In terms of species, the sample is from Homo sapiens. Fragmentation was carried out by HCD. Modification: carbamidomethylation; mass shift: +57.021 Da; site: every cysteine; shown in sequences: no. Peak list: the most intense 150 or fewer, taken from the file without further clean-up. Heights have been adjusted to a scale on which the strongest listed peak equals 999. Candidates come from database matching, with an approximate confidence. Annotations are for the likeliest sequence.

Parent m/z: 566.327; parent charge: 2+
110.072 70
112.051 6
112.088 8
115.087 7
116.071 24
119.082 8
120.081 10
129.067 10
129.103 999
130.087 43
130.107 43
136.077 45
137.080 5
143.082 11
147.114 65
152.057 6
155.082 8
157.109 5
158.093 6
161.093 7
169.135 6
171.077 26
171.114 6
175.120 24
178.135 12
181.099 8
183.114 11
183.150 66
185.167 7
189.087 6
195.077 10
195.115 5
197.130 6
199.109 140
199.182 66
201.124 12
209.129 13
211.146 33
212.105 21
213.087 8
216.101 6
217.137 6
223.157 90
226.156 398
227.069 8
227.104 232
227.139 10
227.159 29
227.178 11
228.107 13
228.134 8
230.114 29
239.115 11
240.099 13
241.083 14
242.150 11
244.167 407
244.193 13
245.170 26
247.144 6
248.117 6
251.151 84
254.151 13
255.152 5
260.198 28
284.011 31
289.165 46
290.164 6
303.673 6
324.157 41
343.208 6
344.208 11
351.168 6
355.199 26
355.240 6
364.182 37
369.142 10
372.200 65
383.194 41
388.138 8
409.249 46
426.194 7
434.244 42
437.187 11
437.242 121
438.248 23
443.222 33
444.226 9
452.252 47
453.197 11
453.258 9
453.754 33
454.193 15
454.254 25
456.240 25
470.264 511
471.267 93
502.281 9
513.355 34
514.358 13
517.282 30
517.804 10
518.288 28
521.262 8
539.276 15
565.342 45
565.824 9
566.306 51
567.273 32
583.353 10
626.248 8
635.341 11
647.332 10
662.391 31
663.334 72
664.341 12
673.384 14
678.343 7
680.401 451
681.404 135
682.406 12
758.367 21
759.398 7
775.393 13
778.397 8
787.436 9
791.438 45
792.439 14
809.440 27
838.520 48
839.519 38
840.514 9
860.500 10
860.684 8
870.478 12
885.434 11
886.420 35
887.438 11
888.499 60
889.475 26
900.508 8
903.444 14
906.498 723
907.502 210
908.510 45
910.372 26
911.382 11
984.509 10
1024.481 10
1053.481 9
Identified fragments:
y1-H2O 129.10
y1-NH3 130.09
y1-H2O M+1 130.11
y1 147.11
internal PI-CO 183.15
internal PE-CO 199.11
b2-NH3 209.13
internal PI 211.15
b2 226.16
internal PE 227.10
y2-NH3 227.14
y2 244.17
y2 M+1 245.17
internal PEP 324.16
y3-H2O 355.20
b4-H2O 434.24
internal PEPI 437.24
internal PEPI M+1 438.25
b4 452.25
b4 M+1 453.26
y8²⁺ 453.75
y8²⁺ M+1 454.25
y4 470.26
y4 M+1 471.27
y9²⁺ 517.80
y5 583.35
b6 662.39
internal PEPIPE 663.33
internal PEPIPE M+1 664.34
y6 680.40
y6 M+1 681.40
y6 M+2 682.41
y7-H2O 791.44
y7-H2O M+1 792.44
y7 809.44
b8-H2O 870.48
y8-NH3 889.48
y8 906.50
y8 M+1 907.50
y8 M+2 908.51
Hits: {"PKPEPIPEPK": 0.99}
PTMs: none
Formula: C53H86N12O15
Monoisotopic mass: 1130.6336 Da
Intensity explained: 72%